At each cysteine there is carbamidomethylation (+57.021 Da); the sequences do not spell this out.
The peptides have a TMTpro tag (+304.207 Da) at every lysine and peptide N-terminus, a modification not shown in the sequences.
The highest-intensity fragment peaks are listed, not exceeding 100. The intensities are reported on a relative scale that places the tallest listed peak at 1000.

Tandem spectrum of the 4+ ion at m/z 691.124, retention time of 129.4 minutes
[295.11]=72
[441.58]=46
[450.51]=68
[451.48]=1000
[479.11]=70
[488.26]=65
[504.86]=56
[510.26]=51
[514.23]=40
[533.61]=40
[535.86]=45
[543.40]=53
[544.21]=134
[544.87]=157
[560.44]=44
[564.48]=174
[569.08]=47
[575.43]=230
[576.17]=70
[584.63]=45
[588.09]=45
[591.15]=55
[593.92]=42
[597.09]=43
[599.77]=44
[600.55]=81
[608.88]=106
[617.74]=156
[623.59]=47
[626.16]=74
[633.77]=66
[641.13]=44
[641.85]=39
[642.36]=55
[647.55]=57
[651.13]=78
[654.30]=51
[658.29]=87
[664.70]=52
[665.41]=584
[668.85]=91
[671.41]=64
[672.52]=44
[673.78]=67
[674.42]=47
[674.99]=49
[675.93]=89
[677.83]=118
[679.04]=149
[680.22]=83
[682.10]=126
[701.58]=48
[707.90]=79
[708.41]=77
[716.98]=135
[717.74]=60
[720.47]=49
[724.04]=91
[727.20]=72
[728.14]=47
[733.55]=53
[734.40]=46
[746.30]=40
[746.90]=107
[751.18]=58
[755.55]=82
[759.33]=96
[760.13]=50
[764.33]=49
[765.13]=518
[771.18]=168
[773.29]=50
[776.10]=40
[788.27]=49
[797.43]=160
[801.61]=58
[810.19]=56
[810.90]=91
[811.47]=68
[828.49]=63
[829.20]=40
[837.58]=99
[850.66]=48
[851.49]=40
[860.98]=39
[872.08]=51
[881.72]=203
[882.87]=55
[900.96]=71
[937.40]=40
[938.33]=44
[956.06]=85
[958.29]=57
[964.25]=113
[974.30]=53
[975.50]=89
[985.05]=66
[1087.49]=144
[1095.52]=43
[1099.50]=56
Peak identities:
451.48	y1
564.48	y2
575.43	b3
608.88	b9++
665.41	y3 or b10++
716.98	y9++
746.90	b11++
759.33	b5
797.43	b12++
837.58	y11++
881.72	b13-H2O++
956.06	b14++
975.50	b7
Ranked matches:
1) GNVPSSELQIYTWMDATLK | near certain
PTMs: only the fixed ones
Molecular formula: C112[13C]14H199N25[15N]4O37S
Bonds covered: 11 of 18
Measured neutral mass: 2760.467 Da

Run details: The material is from Mus musculus. Sample details: material: retina; mixed conditions: nine mouse strains at 4, 12 and 18 months, both sexes, plus pooled carrier channel. Digestion: trypsin. How were the spectra acquired? On Orbitrap Eclipse, using CID. Fragment tolerance: 0.5 m/z.